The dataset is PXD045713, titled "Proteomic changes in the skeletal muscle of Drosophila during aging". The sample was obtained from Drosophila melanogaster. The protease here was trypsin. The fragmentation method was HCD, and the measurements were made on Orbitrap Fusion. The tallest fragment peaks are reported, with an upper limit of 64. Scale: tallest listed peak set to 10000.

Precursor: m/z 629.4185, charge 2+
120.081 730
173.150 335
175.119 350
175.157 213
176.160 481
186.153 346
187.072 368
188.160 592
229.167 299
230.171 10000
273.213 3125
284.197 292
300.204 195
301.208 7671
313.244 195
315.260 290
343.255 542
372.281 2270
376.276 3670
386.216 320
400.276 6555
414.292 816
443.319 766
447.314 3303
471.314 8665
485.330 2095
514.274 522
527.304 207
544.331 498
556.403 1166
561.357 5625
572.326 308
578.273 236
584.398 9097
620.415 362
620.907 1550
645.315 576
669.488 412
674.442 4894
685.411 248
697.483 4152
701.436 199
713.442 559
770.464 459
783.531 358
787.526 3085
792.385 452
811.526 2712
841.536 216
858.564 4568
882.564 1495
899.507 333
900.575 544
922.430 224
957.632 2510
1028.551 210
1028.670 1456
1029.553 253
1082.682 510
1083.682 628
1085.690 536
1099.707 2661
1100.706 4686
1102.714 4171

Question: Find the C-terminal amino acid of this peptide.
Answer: Lysine, i.e. K.

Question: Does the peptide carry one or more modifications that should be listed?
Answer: Yes. On the peptide: a TMT 6/10/11-plex tag on the N-terminus and a TMT 6/10/11-plex tag on K8.

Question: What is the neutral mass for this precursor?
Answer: 1256.822 Da, which is the difference m/z − 1.00728 multiplied by 2.

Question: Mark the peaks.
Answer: 230.171 (cleaved tag), 273.213 (a(1)), 284.197 (int VAL), 301.208 (b(1)), 372.281 (a(2)), 376.276 (y(1)), 400.276 (b(2)), 443.319 (a(3)), 447.314 (y(2)), 471.314 (b(3)), 544.331 (y(3)-NH3), 556.403 (a(4)), 561.357 (y(3)), 584.398 (b(4)), 620.415 (precursor-H2O^2), 620.907 (precursor-NH3^2), 669.488 (a(5)), 674.442 (y(4)), 697.483 (b(5)), 783.531 (a(6)), 787.526 (y(5)), 811.526 (b(6)), 841.536 (y(6)-NH3), 858.564 (y(6)), 882.564 (b(7)), 957.632 (y(7))

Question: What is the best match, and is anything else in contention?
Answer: (+229.16)-AVALLNAK(+229.16) - 99%
Another precursor seems to contribute: (+229.16)-IAAVEGEEFMQQM(+15.99)R, charge 3, m/z 628.64; its peaks: 175.119 (y(1)), 414.292 (b(2)), 485.330 (b(3)), 578.273 (y(4)), 713.442 (b(5)), 770.464 (b(6)), 899.507 (b(7)), 1028.551 (b(8))